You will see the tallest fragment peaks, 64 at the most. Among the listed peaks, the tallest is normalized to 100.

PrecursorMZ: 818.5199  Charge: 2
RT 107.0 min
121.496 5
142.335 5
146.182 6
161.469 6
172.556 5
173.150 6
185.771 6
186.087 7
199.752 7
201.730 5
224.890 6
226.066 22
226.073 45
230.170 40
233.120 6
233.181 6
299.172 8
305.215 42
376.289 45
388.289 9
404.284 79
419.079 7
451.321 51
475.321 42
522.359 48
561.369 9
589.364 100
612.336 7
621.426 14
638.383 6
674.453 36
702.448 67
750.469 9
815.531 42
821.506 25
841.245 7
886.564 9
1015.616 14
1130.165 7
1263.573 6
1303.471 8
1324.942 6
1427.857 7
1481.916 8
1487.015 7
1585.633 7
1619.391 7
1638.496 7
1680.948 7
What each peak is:
y1 451.321
y2 522.359
y3 621.426
y4 750.469
y5 821.506
b1 404.284
b2 475.321
b3 589.364
b4 702.448
b5 815.531
b6 886.564
b7 1015.616
a1 376.289
a3 561.369
a4 674.453
int(AN) 186.087
int(ANI) 299.172
intact tag 305.215
Peptide matches:
1) (tmtpro)-VANIIAEVAK(tmtpro) (prob. 99%)
Precursor error: +2.2 ppm
Intensity explained: 69%
Organism: Rattus norvegicus
Order not shown by the fragments: none

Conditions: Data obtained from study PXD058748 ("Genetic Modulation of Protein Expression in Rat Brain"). Source species: Rattus norvegicus. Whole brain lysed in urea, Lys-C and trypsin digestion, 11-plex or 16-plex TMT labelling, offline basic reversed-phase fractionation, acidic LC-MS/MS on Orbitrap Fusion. Sample conditions: material: whole brain. Proteins were subjected to digestion with trypsin. Acquisition details: instrument Orbitrap Fusion, fragmentation HCD.